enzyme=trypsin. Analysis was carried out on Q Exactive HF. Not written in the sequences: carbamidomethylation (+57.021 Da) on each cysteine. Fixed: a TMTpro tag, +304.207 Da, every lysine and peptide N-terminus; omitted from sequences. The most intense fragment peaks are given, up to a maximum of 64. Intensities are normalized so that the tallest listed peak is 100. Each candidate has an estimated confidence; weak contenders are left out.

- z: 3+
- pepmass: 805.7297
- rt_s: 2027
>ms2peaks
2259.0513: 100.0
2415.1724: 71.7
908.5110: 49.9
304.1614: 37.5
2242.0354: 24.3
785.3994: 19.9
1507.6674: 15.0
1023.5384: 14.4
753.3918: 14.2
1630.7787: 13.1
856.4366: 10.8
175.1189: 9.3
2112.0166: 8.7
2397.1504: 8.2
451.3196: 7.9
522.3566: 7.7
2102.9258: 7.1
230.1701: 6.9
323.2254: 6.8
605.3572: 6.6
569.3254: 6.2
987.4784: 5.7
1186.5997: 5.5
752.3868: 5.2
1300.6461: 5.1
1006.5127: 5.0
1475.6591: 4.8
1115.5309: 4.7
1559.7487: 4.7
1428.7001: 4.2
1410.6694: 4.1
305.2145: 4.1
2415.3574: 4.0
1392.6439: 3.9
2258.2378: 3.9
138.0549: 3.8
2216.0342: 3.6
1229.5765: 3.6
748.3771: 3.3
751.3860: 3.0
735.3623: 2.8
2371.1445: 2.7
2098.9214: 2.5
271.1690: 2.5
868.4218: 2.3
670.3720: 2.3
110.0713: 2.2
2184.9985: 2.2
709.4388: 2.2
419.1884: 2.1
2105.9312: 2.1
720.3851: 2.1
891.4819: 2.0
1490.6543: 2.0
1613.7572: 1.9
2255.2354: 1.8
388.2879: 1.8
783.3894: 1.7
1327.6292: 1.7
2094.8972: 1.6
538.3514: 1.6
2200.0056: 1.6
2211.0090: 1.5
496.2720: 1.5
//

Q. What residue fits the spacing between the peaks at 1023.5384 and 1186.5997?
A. A difference of 163.0613 is observed; it matches tyrosine (Y), residue mass 163.0633.

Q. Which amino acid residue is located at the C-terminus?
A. R = arginine.

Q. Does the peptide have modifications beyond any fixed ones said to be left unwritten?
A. Yes, the peptide is modified: deamidation on N10.

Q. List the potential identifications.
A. TYTDAMQNYN[Deamidated]GKDER
ID confidence: 0.99

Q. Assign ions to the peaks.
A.
  175.12 y1
  304.16 y2
  305.21 tag ion
  419.19 y3
  569.33 b2
  605.36 internal N[Deamidated]GK
  670.37 b3
  720.39 internal N[Deamidated]GKD
  785.40 b4
  856.44 b5
  891.48 y5-NH3
  908.51 y5
  987.48 b6
  1006.51 y6-NH3
  1023.54 y6
  1115.53 b7
  1186.60 y7
  1229.58 b8
  1300.65 y8
  1392.64 b9
  1428.70 y9
  1490.65 b10-NH3
  1507.67 b10
  1559.75 y10
  1613.76 y11-NH3
  1630.78 y11
  2112.02 b13
  2415.17 prec

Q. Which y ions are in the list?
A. y1, y2, y3, y5, y6, y7, y8, y9, y10 and y11.

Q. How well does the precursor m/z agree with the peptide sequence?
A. The deviation from the calculated m/z of 805.7296 is +0.1 ppm.

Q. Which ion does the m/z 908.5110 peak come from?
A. The ion at m/z 908.5110 is y5, corresponding to the last 5 residues (GKDER), charge 1+.

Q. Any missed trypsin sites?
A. After K12; 1 in total.